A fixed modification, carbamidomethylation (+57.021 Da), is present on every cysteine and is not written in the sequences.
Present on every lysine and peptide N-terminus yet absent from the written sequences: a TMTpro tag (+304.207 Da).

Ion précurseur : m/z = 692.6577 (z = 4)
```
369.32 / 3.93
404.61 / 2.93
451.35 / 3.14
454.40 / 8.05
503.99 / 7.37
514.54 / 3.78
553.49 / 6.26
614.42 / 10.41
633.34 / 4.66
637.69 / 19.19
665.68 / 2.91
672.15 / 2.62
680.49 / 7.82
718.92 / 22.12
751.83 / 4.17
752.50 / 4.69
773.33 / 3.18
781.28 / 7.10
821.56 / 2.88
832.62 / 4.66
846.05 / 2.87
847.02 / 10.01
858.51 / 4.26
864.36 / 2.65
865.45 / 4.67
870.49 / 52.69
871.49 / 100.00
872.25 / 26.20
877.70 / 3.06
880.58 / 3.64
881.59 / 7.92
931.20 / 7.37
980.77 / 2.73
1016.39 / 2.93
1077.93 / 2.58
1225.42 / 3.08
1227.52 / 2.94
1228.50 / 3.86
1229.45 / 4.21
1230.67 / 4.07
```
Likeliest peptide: KAVVVCPKDEDYK
Reliability: firm, 99%
Modifications: only the fixed ones; Chemical formula: C100[13C]28H211N21[15N]8O34S; Calculated mass: 2766.6096 Da; Error: -2.9 ppm; Share of listed intensity explained: 29%; Protein: Heterogeneous nuclear ribonucleoprotein U (HNRNPU, Q00839); Protein positions: 602-614; Protein's organism: Homo sapiens; Order not fixed by the main ion series: P7-D9, E10-D11
Matched peaks: 369.32 -> b1++; 451.35 -> y1; 454.40 -> b3++; 503.99 -> b4++; 553.49 -> b5++; 614.42 -> y2; 633.34 -> b6++; 637.69 -> b9+++; 718.92 -> b11+++; 751.83 -> y7++; 858.51 -> y4; 881.59 -> y9++; 931.20 -> y10++; 980.77 -> y11++

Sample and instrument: The sample was obtained from Homo sapiens. The sample: strain: HEK293A; material: cells; extract: streptavidin pulldown of biotinylated proteins; multiplexed conditions: Galphaq(Q209L)-TurboID, Galphaq(wild type)-TurboID, TurboID-CaaX control. Protein cleavage by trypsin. Mass spectrometer Orbitrap Fusion, fragmentation CID. MS2 resolution: low (0.5 m/z tolerance).